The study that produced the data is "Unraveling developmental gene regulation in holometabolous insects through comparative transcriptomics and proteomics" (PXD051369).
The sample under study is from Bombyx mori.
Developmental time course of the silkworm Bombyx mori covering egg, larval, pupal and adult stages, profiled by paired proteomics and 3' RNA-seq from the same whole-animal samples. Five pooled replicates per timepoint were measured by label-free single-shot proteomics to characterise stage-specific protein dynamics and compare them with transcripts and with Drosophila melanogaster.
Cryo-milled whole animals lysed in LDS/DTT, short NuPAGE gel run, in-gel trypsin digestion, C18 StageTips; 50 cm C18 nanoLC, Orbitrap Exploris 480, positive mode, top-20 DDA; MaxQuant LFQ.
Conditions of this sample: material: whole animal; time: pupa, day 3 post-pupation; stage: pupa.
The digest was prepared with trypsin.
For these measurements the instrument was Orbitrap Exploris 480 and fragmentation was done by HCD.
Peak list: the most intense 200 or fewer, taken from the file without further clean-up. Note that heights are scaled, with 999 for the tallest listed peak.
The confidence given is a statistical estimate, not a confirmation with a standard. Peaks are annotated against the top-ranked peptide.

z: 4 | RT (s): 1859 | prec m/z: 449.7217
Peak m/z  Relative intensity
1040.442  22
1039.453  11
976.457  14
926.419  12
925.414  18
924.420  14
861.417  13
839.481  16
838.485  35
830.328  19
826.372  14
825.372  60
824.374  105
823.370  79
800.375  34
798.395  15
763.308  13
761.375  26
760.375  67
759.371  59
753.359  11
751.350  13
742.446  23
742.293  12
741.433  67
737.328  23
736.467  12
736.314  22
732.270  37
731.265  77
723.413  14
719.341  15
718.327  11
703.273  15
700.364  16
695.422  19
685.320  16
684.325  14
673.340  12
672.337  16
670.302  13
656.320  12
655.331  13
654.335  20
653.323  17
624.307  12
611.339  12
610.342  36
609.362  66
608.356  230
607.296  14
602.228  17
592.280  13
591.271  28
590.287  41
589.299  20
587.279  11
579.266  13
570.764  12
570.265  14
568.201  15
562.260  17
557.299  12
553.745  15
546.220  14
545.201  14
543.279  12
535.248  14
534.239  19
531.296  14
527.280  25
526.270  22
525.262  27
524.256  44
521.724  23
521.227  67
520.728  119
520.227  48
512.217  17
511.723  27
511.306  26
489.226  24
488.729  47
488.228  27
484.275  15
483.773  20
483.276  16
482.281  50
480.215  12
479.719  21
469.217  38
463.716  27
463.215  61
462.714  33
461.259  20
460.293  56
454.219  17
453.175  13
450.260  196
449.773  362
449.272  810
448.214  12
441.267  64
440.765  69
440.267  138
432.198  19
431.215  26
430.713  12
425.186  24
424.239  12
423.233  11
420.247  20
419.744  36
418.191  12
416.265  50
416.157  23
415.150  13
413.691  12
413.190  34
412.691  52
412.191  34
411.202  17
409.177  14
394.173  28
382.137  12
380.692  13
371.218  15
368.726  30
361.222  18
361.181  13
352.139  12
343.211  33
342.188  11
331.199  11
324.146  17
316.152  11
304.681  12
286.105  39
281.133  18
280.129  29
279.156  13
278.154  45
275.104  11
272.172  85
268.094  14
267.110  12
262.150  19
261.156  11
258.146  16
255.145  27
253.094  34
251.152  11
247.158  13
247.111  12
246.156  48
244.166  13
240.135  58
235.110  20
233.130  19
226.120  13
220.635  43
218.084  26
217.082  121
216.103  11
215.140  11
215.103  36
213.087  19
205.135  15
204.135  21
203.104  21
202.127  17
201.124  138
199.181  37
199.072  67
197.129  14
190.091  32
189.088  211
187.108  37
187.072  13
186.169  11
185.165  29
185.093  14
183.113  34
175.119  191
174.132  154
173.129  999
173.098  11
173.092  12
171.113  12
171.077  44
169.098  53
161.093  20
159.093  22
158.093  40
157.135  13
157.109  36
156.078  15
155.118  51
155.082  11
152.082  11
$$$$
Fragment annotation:
- y1-H2O, 157.109
- y1-NH3, 158.093
- y1, 175.119
- y4++, 220.635
- int(APA), 240.135
- y7+++, 246.156
- y2-NH3, 255.145
- y2, 272.172
- y6++, 304.681
- y3, 343.211
- y7++, 368.726
- int(DHE), 382.137
- b3, 416.157
- y4-NH3, 423.233
- y8-H2O++, 424.239
- y4, 440.267
- y4 iso1, 441.267
- int(HEGE), 453.175
- y9++, 483.773
- y9++ iso1, 484.275
- y5, 511.306
- b4, 545.201
- b5, 602.228
- y6, 608.356
- y6 iso1, 609.362
- b12-NH3++, 670.302
- a6, 703.273
- b13-H2O++, 718.327
- b6, 731.265
- b6 iso1, 732.270
- b7, 830.328
Proposed peptide: YDHEGEVTEKPAPAPR
Assignment confidence: high
Mass error: +2.2 ppm
Matched intensity: 17%
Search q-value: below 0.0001
From protein: GB1/RHD3-type G domain-containing protein (A0A8R1WJ99)
Location: 13-28
Species: Bombyx mori
Residues whose order the peaks leave open: Y1-H3, T8-E9